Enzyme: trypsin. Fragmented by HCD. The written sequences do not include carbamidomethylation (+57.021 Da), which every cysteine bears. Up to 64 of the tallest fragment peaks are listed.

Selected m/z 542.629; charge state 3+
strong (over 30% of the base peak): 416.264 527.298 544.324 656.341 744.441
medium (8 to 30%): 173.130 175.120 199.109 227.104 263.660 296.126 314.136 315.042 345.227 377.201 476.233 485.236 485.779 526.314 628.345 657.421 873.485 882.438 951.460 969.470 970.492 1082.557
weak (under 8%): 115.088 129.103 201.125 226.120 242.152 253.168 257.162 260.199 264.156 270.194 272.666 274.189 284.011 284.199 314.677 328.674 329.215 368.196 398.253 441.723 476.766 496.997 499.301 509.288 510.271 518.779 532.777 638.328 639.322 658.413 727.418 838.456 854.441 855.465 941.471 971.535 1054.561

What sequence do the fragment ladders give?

The precursor, m/z 542.629 with charge state 3+, has neutral mass 1624.865 Da.

y series from the C-terminal end, starting value H2O + H+ (19.018):
y1 175.120: +156.102 = R
y2 274.189: +99.069 = V
y3 345.227: +71.038 = A
y4 416.264: +71.037 = A
y5 544.324: +128.060 = Q
y7 744.441: +200.117 = maybe L/I + S, or T + V; order not shown
y8 873.485: +129.044 = maybe E
Gap from the last y ion to MH+: 752.39 = residues not identified by this step

Starting from a proton (1.007), the b series reads from the N-terminus:
b2 270.194: +269.187 = maybe L/I + R; order not shown
b3 398.253: +128.059 = Q
b4 527.298: +129.045 = E
b5 656.341: +129.043 = E
b7 882.438: +226.097 = maybe E + P; order not shown
b8 969.470: +87.032 = S
b9 1082.557: +113.087 = L/I

Between the cleavages of b 656.341 and y 873.485, by the precursor mass: 97.05 = P

Putting the steps together: <gap 269.187>QEEP<gap 129.044>SLQAAVR. This is not a full sequence. I and L are not distinguished.

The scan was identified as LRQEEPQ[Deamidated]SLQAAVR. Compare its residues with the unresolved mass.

269.187 Da is LR, whose residues add up to 269.185.
129.044 Da is Q[Deamidated], whose residues add up to 129.043.
Its calculated mass is 1624.853 Da, and the precursor gives 1624.865.

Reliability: secure, 99%
Fragment assignments: 544.324 y5, 656.341 b5, 416.264 y4, 744.441 y7, 527.298 b4, 951.460 b8-H2O, 969.470 b8, 227.104 internal-EP, 345.227 y3, 882.438 b7, 175.120 y1, 628.345 a5, 199.109 internal-EP-CO, 476.233 b8-H2O^2, 485.236 b8^2, 873.485 y8, 173.130 internal-SL-CO, 377.201 b6^2, 296.126 internal-PQ[Deamidated]S-H2O, 1082.557 b9, 314.136 internal-PQ[Deamidated]S, 274.189 y2, 253.168 b2-NH3, 270.194 b2, 727.418 y7-NH3, 476.766 y9-H2O^2, 441.723 b7^2, 328.674 b5^2, 854.441 a7, 201.125 internal-SL, 532.777 b9-H2O^2, 242.152 internal-LQ, 398.253 b3, 1054.561 a9, 499.301 a4, 272.666 y5^2, 368.196 b6-H2O^2, 510.271 b4-NH3, 257.162 y2-NH3, 941.471 a8, 638.328 b5-H2O, 509.288 b4-H2O